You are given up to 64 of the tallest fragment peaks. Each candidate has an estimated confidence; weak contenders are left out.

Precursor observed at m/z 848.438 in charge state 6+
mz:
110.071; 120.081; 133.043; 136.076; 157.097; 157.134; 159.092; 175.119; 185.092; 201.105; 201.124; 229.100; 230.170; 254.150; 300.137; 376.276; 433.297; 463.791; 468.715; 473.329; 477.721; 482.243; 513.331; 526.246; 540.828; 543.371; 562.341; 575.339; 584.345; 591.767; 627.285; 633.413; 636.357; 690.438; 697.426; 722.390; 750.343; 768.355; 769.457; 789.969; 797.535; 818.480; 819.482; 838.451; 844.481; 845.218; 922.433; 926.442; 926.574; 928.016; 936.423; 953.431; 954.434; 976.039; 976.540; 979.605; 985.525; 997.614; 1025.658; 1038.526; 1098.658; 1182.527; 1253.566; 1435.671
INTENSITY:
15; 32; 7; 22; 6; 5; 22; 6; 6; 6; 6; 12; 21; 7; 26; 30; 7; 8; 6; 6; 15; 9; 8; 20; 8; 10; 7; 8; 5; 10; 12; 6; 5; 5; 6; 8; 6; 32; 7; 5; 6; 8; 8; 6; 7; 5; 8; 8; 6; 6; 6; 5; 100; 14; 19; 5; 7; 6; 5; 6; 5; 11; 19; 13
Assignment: (+229.16)-VTLFEGENFQGC(+57.02)K(+229.16)FELSDDYPSLPSMGWTSK(+229.16)DVGSLK(+229.16)
Chance of being right: 0.60
Also possible: other (0.40)
Measured neutral mass: 5084.584 Da
Matched peaks: {"120.081": "imm. F", "133.043": "imm. C(cam)", "136.076": "imm. Y", "159.092": "imm. W", "230.170": "whole tag", "376.276": "y1", "543.371": "b3", "633.413": "y4", "690.438": "b4", "722.390": "internal GC(+57.02)K(+229.16)F", "789.969": "y10^2+", "818.480": "y11^2+", "819.482": "b5", "976.039": "y14^2+", "976.540": "y14^2+ isotope"}

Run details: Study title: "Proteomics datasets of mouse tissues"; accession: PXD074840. organism=Mus musculus. Recorded for this sample: strain: C57BL/6N; sex: male and female mixed in TMT set. Peptides were produced with trypsin as the protease. Instrument and fragmentation method: Orbitrap Exploris 240, HCD.